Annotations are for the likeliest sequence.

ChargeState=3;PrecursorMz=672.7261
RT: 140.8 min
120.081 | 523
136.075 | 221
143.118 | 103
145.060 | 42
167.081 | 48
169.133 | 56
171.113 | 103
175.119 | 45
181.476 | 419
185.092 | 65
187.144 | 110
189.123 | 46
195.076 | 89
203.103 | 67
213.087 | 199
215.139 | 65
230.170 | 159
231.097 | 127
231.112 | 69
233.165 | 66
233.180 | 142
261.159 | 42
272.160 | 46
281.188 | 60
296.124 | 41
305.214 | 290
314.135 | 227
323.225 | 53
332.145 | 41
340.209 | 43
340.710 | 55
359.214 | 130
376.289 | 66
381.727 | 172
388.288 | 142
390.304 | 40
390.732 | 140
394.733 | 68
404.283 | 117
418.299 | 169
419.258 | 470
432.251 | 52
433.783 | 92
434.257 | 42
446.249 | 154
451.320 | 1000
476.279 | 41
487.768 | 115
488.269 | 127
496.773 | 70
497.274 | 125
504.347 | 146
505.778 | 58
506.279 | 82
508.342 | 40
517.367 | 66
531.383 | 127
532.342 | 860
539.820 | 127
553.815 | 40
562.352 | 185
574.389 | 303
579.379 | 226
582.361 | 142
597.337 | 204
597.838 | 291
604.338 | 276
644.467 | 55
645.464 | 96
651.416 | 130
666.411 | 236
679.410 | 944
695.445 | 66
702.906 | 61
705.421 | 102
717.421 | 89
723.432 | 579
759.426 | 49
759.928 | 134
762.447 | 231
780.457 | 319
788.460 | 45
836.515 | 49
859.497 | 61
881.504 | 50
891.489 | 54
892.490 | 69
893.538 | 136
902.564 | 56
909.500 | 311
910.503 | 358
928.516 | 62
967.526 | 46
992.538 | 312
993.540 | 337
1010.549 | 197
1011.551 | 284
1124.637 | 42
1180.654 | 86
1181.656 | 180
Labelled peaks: 120.081 immonium F | 143.118 internal LG-CO | 145.060 internal GS | 171.113 internal LG | 187.144 internal TL-CO | 203.103 internal TQ[+0.9840]-CO | 213.087 internal TQ[+0.9840]-H2O | 215.139 internal TL | 231.097 internal TQ[+0.9840] | 233.165 internal LF-CO | 261.159 internal LF | 272.160 internal TLG | 305.214 intact tag | 314.135 internal TQ[+0.9840]T-H2O | 332.145 internal TQ[+0.9840]T | 419.258 b1 | 451.320 y1 | 504.347 a2 | 532.342 b2 | 562.352 y2-NH3 | 579.379 y2 | 651.416 a3 | 666.411 y3 | 679.410 b3 | 705.421 y4-H2O | 723.432 y4 | 762.447 b4-H2O | 780.457 b4 | 836.515 y5 | 881.504 a5 | 891.489 b5-H2O | 893.538 y6 | 909.500 b5 | 910.503 b5 13C | 992.538 b6-H2O | 993.540 b6-H2O 13C | 1010.549 b6 | 1180.654 b8
Call: [+304.2071]-NLFTQ[+0.9840]TLGLGSQK[+304.2071] (99%)
Modifications: a TMTpro tag on the N-terminus, deamidation on Q5 and a TMTpro tag on K13
Matched intensity: 59%
Cleavages seen: 12 of 12
From protein: NAD-dependent protein deacetylase sirtuin-2 (Sirt2, Q8VDQ8)
Organism: Mus musculus
Observed mass: 2015.156 Da
Residues whose order the peaks leave open: none

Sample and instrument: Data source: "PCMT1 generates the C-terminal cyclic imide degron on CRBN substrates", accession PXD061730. The study's record names Homo sapiens and Mus musculus. Sample details: run type: fraction series; material: hippocampus; tmt channels: wild type and Crbn knockout mice (4 each); fraction: 7. The proteins underwent trypsin digestion. Which instrument and fragmentation? Orbitrap Eclipse and HCD.